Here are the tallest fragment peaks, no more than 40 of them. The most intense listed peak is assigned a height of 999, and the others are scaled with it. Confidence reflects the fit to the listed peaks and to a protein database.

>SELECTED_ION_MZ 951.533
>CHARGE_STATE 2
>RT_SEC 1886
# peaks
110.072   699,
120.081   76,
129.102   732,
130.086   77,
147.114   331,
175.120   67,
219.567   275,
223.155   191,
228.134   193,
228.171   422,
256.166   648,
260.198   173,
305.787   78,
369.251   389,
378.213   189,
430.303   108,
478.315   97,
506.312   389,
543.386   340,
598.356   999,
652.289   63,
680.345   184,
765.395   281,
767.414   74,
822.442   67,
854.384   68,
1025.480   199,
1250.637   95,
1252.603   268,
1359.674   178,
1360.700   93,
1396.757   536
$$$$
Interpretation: (cam)-VVLHPNYHQVDIGLIK (70%); else something else (30%)
Observed mass: 1901.051 Da
Peak identities: imm(H) at 110.072, a1 at 129.102, y1-NH3 at 130.086, y1 at 147.114, int. QV at 228.134, a2 at 228.171, b2 at 256.166, y2 at 260.198, b3 at 369.251, y4 at 430.303, a4 at 478.315, b4 at 506.312, y5 at 543.386, b11 2+ at 680.345, b13 2+ at 765.395, y13 2+ at 767.414, b11 at 1359.674, y12 at 1396.757

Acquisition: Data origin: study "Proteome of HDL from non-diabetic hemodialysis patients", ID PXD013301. Biological source: Homo sapiens. Recorded for this sample: material: HDL from plasma; clinical group: hemodialysis, non-diabetic. Proteolysis was carried out with trypsin. MS used: Q Exactive.